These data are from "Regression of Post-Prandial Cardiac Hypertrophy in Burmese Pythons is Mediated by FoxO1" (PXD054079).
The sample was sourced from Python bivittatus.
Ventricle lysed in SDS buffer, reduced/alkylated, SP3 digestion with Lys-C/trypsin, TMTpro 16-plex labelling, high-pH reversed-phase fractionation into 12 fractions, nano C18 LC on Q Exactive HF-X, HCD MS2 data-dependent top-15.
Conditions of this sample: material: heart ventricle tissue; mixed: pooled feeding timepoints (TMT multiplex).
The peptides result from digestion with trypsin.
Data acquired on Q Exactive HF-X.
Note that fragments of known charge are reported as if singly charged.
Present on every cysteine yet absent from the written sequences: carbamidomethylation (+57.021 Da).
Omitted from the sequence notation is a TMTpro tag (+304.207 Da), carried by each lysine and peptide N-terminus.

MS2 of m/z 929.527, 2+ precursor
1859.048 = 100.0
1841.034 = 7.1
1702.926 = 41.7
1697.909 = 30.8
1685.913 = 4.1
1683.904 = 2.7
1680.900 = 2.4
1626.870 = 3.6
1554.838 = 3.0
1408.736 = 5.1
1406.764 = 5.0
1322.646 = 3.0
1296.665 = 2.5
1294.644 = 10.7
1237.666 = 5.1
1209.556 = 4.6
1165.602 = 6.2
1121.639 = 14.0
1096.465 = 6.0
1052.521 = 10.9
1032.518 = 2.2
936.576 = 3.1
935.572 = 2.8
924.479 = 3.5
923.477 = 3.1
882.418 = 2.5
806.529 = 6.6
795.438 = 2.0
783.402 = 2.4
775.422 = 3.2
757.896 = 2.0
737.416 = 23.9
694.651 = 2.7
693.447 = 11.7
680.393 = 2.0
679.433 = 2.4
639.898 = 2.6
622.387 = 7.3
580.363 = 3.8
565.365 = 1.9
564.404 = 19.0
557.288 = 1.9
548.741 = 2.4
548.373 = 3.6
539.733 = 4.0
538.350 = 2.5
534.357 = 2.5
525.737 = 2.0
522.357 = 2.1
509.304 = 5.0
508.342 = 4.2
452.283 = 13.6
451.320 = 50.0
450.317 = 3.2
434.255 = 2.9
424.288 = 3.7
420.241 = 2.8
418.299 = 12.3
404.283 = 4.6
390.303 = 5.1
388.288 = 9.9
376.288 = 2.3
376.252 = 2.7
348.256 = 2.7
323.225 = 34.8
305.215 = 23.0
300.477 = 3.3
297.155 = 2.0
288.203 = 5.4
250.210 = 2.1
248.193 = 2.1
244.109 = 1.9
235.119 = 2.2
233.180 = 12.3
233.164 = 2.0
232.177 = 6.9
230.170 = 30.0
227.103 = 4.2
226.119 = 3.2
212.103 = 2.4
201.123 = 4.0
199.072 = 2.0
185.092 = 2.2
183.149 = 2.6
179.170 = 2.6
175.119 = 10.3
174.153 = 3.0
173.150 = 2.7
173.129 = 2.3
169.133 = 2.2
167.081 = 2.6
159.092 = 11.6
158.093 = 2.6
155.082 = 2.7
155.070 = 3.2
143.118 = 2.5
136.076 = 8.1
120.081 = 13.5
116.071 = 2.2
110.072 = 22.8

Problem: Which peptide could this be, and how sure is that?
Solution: FGIDGEELELK (99%)

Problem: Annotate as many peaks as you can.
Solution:
  120.081 imm. F
  305.215 cleaved tag
  424.288 a1
  451.320 y1
  452.283 b1
  509.304 b2
  564.404 y2
  622.387 b3
  693.447 y3
  737.416 b4
  806.529 y4
  923.477 b6
  924.479 b6 isotope
  935.572 y5
  936.576 y5 isotope
  1052.521 b7
  1121.639 y7
  1165.602 b8
  1294.644 b9
  1406.764 y10